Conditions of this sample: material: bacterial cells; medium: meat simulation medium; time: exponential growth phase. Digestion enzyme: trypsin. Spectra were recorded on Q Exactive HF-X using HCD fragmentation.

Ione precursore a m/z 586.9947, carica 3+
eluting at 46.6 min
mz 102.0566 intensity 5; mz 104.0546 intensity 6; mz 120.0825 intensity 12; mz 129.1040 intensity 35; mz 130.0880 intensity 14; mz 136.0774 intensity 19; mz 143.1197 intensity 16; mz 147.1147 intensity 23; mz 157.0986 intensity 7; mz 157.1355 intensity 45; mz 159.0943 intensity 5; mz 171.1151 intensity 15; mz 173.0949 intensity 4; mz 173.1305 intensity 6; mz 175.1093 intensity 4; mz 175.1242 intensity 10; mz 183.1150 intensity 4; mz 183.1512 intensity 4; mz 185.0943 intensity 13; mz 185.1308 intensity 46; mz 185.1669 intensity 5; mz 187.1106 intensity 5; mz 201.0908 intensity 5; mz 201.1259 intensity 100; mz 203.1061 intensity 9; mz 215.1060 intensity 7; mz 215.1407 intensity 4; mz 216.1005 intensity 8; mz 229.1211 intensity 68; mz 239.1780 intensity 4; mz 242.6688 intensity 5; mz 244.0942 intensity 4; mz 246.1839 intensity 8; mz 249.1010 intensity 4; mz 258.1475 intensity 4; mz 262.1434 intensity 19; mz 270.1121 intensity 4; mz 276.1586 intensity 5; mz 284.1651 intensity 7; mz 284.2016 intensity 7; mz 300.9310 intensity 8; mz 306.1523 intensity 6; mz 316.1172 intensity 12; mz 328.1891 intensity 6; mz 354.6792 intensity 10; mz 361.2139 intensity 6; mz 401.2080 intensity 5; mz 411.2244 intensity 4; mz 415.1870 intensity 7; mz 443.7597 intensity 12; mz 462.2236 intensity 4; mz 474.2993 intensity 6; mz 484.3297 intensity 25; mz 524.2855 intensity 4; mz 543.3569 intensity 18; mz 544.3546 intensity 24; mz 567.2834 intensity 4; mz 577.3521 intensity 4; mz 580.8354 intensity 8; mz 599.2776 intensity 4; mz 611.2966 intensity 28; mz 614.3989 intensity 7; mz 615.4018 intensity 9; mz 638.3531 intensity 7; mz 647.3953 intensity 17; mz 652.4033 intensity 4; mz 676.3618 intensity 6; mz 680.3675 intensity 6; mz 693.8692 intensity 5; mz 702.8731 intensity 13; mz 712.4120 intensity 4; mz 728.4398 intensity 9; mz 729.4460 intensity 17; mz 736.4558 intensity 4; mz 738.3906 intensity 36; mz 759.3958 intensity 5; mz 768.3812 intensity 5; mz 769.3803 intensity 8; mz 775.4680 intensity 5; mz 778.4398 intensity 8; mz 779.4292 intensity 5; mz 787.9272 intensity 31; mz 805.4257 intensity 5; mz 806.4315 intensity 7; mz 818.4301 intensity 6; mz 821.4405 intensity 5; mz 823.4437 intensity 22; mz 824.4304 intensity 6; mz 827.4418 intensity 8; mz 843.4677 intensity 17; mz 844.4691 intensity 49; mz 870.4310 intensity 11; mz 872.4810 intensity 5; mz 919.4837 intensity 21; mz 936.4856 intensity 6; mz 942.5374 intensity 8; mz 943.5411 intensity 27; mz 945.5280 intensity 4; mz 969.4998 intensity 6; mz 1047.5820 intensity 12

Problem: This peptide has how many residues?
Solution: It has 16 residues.

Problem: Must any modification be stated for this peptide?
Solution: Modifications to report: none.

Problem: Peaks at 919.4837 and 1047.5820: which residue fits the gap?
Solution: The difference is 128.0983, which corresponds to lysine (K), residue mass 128.0950.

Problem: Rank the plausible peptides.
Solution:
1) LAVAEDIKTTQDLVDK	99%

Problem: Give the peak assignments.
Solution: 102.0566: imm. E, 129.1040: y1-H2O, 130.0880: y1-NH3, 147.1147: y1, 157.1355: a2, 185.1308: b2, 262.1434: y2, 284.2016: b3, 316.1172: int(AED), 328.1891: int(DLV), 361.2139: y3, 401.2080: y7-NH3++, 415.1870: int(VAED), 474.2993: y4, 524.2855: y9++, 580.8354: y10++, 638.3531: y11++, 693.8692: y12-H2O++, 702.8731: y12++, 738.3906: y13++, 787.9272: y14++, 818.4301: y7, 823.4437: y15++, 919.4837: y8, 1047.5820: y9

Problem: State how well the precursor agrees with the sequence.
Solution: Expected m/z 586.9876; deviation +12.0 ppm.

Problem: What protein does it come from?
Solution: Acyl carrier protein (acpP, A0AB35FXN4, Leuconostoc gelidum), residues 57 to 72 (other genes whose proteins hold it: 1).

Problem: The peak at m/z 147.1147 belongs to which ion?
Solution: At m/z 147.1147 the ion is y1, which denotes the last residue (K), charge 1+.